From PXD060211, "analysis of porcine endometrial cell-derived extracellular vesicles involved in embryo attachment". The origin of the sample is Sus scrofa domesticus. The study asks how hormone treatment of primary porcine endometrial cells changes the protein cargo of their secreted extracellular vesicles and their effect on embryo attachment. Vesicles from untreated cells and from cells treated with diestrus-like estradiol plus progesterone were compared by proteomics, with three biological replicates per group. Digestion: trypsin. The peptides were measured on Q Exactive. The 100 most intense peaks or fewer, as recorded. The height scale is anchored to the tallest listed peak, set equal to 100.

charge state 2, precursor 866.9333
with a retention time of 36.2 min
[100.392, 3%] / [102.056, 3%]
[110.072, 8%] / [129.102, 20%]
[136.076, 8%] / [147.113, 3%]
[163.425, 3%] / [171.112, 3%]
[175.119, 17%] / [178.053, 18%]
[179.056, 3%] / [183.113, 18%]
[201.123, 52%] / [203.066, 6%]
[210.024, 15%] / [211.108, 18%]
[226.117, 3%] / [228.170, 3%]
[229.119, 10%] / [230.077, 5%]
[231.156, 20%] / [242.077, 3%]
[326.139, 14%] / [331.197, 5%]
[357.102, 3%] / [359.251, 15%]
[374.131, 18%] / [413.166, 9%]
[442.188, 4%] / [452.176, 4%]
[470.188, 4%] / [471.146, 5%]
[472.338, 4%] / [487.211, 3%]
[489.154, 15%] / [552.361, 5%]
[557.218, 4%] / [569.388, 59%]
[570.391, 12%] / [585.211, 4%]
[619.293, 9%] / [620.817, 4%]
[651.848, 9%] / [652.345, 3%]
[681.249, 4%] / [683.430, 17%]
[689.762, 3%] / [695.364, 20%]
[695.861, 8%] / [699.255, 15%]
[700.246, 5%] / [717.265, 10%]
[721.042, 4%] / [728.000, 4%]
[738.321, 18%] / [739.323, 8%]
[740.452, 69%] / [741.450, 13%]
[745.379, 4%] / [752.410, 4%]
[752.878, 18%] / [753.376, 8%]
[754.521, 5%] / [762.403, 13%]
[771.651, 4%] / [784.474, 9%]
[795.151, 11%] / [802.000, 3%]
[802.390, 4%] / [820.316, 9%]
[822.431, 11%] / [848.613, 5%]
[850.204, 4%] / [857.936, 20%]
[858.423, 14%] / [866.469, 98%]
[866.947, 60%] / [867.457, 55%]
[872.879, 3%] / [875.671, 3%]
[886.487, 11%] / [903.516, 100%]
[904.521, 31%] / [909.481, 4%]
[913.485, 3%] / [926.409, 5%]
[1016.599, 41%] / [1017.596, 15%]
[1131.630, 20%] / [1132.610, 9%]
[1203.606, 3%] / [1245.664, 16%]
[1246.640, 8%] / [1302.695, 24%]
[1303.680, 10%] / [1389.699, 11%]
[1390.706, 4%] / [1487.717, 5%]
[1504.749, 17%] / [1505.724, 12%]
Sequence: EVDSGNDIYGNPIK[Propionyl]R
Conf.: likely
Neutral mass: 1731.852 Da
Identified fragments:
* 903.516 = y7
* 740.452 = y6
* 569.388 = y4
* 201.123 = a2
* 1016.599 = y8
* 904.521 = y7 isotope
* 1302.695 = y11
* 695.364 = y12++
* 1131.630 = y9
* 857.936 = precursor-H2O++
* 752.878 = y13++
* 211.108 = b2-H2O
* 374.131 = int DSGN
* 1504.749 = y13
* 683.430 = y5
* 175.119 = y1
* 1245.664 = y10
* 1017.596 = y8 isotope
* 699.255 = b7-H2O
* 326.139 = b3-H2O
* 858.423 = precursor-NH3++
* 741.450 = y6 isotope
* 570.391 = y4 isotope
* 886.487 = y7-NH3
* 1389.699 = y12
* 229.119 = b2
* 717.265 = b7
* 413.166 = b4-H2O
* 651.848 = y11++
* 753.376 = y13++ isotope
* 136.076 = Imm-Y
* 695.861 = y12++ isotope
* 203.066 = int DS
* 700.246 = b7-NH3
* 1487.717 = y13-NH3
* 552.361 = y4-NH3
* 230.077 = int ND
* 585.211 = b6-NH3
* 470.188 = b5-H2O
* 1390.706 = y12 isotope
* 102.056 = a1
* 652.345 = y11++ isotope